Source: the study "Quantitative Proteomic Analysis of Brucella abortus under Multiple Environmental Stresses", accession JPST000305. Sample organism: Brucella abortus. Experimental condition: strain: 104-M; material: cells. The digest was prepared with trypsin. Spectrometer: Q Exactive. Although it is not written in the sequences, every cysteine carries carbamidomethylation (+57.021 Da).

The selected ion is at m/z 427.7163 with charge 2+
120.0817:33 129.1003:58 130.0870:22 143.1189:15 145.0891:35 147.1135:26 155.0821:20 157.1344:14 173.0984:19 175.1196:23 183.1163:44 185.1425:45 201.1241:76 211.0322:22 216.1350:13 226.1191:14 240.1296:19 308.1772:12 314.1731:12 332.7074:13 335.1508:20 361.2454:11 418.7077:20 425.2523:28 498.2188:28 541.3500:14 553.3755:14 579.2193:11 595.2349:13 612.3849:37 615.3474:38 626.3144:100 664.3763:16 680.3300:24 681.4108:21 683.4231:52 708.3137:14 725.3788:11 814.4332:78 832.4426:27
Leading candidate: EVGGETLK + a sodium ion in place of a proton (+21.982 Da) (site open) (good)
Measured neutral mass: 853.418 Da
Assignments: 130.0870 = y1-NH3; 147.1135 = y1; 201.1241 = a2; 361.2454 = y3; 418.7077 = p-H2O^2; 595.2349 = b6; 626.3144 = y6; 708.3137 = b7; 725.3788 = y7